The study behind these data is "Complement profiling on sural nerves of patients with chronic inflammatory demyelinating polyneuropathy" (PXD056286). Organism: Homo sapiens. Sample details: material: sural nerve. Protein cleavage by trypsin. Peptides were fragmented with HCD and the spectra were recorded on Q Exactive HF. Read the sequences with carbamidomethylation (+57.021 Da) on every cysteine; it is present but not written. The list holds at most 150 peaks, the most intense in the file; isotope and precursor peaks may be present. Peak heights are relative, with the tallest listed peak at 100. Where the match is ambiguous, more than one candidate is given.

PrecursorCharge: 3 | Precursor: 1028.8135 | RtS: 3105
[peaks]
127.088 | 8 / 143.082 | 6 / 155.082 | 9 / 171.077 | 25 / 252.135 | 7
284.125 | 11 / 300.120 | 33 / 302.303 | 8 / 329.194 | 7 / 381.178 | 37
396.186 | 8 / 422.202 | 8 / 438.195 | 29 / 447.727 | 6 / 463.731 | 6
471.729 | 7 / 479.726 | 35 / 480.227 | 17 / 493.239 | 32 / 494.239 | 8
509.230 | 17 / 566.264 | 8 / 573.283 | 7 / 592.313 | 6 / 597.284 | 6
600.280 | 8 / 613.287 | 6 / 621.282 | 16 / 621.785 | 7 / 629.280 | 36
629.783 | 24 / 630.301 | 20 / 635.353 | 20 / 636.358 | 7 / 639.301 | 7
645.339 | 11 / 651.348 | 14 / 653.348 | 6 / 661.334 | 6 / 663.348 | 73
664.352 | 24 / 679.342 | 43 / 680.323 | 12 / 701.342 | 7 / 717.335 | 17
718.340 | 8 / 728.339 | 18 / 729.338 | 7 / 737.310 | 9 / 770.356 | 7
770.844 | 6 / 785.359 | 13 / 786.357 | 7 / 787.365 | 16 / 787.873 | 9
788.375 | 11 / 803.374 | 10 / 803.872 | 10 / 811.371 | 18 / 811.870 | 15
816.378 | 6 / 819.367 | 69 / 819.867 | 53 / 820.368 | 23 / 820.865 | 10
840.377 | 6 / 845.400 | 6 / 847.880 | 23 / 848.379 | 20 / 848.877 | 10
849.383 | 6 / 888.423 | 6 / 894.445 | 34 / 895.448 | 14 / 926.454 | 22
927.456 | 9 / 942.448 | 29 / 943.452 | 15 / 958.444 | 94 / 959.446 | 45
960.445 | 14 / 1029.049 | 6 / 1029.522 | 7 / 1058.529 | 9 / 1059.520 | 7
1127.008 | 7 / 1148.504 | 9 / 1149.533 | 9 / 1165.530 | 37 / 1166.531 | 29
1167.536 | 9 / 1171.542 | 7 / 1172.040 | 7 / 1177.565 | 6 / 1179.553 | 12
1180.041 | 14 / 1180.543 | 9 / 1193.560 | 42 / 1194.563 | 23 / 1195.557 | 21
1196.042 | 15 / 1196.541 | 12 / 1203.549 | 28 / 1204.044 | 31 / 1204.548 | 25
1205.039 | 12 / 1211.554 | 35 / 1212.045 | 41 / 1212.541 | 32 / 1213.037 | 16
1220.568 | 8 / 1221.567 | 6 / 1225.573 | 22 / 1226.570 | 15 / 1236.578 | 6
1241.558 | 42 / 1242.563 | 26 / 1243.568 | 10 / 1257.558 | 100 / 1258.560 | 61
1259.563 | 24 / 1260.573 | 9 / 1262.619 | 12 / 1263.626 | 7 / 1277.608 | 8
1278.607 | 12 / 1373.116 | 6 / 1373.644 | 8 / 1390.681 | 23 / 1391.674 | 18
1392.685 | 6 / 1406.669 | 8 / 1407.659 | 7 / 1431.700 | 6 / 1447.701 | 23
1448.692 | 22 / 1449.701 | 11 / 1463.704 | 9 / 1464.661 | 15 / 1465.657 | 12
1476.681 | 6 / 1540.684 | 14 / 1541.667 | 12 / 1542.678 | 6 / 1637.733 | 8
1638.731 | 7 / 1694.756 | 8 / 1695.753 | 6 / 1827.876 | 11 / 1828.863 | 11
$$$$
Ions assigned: [(329.194, "y3 +GPR"), (573.283, "y5 +PM[Oxidation]"), (630.301, "y6 +G"), (717.335, "y7 +S"), (845.400, "y9 +GA"), (958.444, "y10 +P[Oxidation]"), (479.726, "y10++"), (1257.558, "y13 +P[Oxidation]GE"), (629.280, "y13++"), (1540.684, "y16 +PGE"), (770.844, "y16++"), (1637.733, "y17 +P"), (819.367, "y17++"), (1694.756, "y18 +G"), (847.880, "y18++"), (1211.554, "y25++"), (592.313, "b7"), (663.348, "b8 +A"), (1058.529, "b12"), (1262.619, "b14 +GF"), (1390.681, "b15 +Q"), (1447.701, "b16 +G"), (1827.876, "b20"), (613.287, "y6-NH3"), (770.356, "y8-H2O"), (894.445, "y10-CH4SO"), (447.727, "y10-CH4SO++"), (1193.560, "y13-CH4SO"), (597.284, "y13-CH4SO++"), (1476.681, "y16-CH4SO"), (787.365, "y17-CH4SO++"), (645.339, "b8-H2O"), (1373.644, "b15-NH3"), (635.353, "a8"), (127.088, "int. GP-CO"), (143.082, "int. P[Oxidation]G-CO"), (155.082, "int. GP"), (171.077, "int. P[Oxidation]G"), (252.135, "int. GPP"), (284.125, "int. PGE"), (300.120, "int. GEP[Oxidation]"), (381.178, "int. PPGE"), (422.202, "int. P[Oxidation]GPPG"), (493.239, "int. P[Oxidation]GPPGA"), (600.280, "int. P[Oxidation]GPQGF"), (480.227, "y10++ 13C"), (494.239, "int. P[Oxidation]GPPGA 13C"), (629.783, "y13++ 13C"), (636.358, "a8 13C"), (664.352, "b8 13C"), (718.340, "y7 13C"), (787.873, "y17-CH4SO++ 13C"), (788.375, "y17-CH4SO++ 13C2"), (819.867, "y17++ 13C"), (820.368, "y17++ 13C2"), (820.865, "y17++ 13C3"), (848.379, "y18++ 13C"), (848.877, "y18++ 13C2"), (849.383, "y18++ 13C3"), (895.448, "y10-CH4SO 13C"), (959.446, "y10 13C"), (960.445, "y10 13C2"), (1194.563, "y13-CH4SO 13C"), (1195.557, "y13-CH4SO 13C2"), (1258.560, "y13 13C"), (1259.563, "y13 13C2"), (1260.573, "y13 13C3"), (1263.626, "b14 13C"), (1391.674, "b15 13C"), (1392.685, "b15 13C2"), (1448.692, "b16 13C"), (1449.701, "b16 13C2"), (1638.731, "y17 13C"), (1695.753, "y18 13C")]
Candidate: GLP[Oxidation]GPPGAP[Oxidation]GPQGFQGPPGEP[Oxidation]GEP[Oxidation]GASGPM[Oxidation]GPR (speculative)